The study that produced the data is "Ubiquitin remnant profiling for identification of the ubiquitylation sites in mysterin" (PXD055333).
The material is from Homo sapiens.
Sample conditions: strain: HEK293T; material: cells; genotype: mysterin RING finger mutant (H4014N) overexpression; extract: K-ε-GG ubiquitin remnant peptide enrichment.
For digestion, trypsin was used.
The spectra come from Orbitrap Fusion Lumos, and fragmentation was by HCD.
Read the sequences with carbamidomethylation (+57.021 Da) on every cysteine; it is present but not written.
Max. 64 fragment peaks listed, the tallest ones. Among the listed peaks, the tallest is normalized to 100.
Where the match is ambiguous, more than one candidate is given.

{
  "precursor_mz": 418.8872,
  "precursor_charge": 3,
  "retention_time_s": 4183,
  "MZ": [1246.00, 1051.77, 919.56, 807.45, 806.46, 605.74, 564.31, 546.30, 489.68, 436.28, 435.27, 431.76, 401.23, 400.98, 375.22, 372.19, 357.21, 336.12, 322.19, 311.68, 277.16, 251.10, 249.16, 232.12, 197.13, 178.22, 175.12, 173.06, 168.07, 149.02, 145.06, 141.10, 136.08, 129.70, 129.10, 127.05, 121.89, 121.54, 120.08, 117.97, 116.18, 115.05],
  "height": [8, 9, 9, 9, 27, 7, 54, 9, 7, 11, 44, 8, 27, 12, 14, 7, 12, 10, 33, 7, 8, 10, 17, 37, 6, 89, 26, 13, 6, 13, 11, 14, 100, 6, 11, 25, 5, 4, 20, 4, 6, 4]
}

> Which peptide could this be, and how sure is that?
1. GDYLK[+114.0429]ELFR (0.99)

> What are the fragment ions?
136.08 immonium Y, 564.31 y4, 435.27 y3, 322.19 y2, 806.46 y5, 175.12 y1, 120.08 immonium F, 173.06 b2, 145.06 a2, 336.12 b3, 546.30 y4-H2O, 372.19 K[+114.0429]E internal